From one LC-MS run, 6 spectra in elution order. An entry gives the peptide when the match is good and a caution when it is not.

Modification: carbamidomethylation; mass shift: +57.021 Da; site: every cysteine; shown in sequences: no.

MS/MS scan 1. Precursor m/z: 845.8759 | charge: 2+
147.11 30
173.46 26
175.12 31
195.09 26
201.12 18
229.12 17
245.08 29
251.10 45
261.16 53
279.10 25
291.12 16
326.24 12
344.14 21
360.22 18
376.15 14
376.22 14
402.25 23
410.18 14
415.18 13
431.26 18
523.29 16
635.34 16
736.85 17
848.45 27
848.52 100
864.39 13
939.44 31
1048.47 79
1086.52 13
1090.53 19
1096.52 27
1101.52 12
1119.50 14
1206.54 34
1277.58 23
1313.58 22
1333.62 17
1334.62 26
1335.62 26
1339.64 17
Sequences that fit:
  LDM[Oxidation]SEYQDQMAVNK picked at isotope +3	99%
Molecular formula: C69H110N18O27S2
Residues the ladder does not order: L1-D2, S4-E5, Y6-M10
Peak labels:
147.11,y1 +K
261.16,y2 +N
360.22,y3 +V
431.26,y4 +A
1096.52,y9
229.12,b2 +LD
376.15,b3 +M[Oxidation]
201.12,a2

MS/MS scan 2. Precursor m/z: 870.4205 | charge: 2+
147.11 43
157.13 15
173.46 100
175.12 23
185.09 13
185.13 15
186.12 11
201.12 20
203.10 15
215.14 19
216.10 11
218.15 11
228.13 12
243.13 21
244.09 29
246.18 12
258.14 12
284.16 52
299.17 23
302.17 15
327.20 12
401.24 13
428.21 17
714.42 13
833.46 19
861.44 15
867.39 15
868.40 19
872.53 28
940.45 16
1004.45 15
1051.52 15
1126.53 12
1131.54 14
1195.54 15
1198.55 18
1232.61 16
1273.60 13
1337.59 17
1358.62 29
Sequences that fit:
  TTVVFWHGM[Oxidation]TGTQEK picked at isotope +2	90%
Molecular formula: C77H116N20O24S
Residues the ladder does not order: F5-W6, G8-E14
Peak labels:
147.11,y1 +K
867.39,y8
1004.45,y9 +H
1337.59,y11 +FW
203.10,b2 +TT
302.17,b3 +V
401.24,b4 +V
258.14,y2-18
940.45,y9-64
1126.53,y10-64
1273.60,y11-64
185.09,b2-18
284.16,b3-18
868.40,y8 isotope

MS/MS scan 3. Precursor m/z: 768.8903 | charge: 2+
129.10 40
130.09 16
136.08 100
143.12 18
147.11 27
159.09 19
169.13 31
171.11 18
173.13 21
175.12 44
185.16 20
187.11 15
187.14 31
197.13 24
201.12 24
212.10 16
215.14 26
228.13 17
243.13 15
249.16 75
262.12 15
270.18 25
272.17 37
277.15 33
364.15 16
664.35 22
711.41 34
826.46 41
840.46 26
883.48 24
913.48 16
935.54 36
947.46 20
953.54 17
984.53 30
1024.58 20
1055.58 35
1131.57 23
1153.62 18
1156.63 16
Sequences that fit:
  LYEALEGCP[Oxidation]VTIR	30%
Peak labels:
175.12,y1 +R
947.46,y8
1131.57,y10 +AL
277.15,b2 +LY
249.16,a2
364.15,int. YEA
136.08,imm. Y

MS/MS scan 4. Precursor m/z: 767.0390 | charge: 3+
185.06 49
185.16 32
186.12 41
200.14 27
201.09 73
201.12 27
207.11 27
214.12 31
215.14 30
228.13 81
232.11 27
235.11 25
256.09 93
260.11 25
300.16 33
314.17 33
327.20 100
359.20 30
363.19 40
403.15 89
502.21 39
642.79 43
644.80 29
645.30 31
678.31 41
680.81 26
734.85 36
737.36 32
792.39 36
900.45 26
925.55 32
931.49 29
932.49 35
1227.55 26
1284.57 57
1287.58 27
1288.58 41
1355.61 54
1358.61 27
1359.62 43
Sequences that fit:
  DSAEVLNVIAGPDEHDATVSEK picked at isotope +3	90%
Molecular formula: C96H154N26O39
Residues the ladder does not order: D1-E4, L6-V8, P12-V19, S20-K22
Peak labels:
363.19,y3 +SEK
1227.55,y11
1284.57,y12 +G
642.79,y12^2+
1355.61,y13 +A
678.31,y13^2+
734.85,y14^2+ +I
403.15,b4
502.21,b5 +V
185.06,b2-18
256.09,b3-18
300.16,int. AEV
327.20,int. VLN

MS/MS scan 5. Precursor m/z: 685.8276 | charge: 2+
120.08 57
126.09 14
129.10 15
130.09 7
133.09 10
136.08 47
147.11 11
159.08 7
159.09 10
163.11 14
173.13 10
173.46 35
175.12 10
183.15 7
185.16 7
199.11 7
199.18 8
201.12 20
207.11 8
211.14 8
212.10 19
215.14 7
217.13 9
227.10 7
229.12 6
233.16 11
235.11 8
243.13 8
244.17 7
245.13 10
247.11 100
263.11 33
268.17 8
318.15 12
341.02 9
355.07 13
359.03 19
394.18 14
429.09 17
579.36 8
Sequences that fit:
  ASAYGPLGIM[Oxidation]FPM	45%
Peak labels:
247.11,y2 +PM
394.18,y3 +F
159.08,b2 +AS
212.10,b3-18
268.17,int. GPL
318.15,int. YGP
120.08,imm. F
136.08,imm. Y

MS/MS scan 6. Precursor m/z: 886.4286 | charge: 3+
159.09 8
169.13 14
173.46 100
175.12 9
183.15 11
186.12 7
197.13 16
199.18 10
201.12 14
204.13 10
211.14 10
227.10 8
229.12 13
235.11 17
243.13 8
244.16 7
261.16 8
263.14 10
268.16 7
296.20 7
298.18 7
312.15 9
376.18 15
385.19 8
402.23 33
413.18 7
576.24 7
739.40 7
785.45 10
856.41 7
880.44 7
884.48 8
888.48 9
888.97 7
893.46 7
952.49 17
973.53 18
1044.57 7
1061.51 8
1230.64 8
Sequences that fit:
  EMGIYM[Oxidation]PDLLN[Deamidated]STEAPVDFIPTGK picked at isotope +2	35%
  EMGIYM[Oxidation]PDLLNSTEAPVDFIPTGK picked at isotope +3	25%
Peak labels (best match):
204.13,y2 +GK
402.23,y4 +PT
973.53,y9
1044.57,y10 +A
186.12,y2-18
413.18,b4-18
576.24,b5-18

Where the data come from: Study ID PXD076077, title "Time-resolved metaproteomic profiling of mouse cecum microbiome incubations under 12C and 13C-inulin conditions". Proteins were cut into peptides with trypsin. Spectra were recorded on Orbitrap Fusion using HCD fragmentation.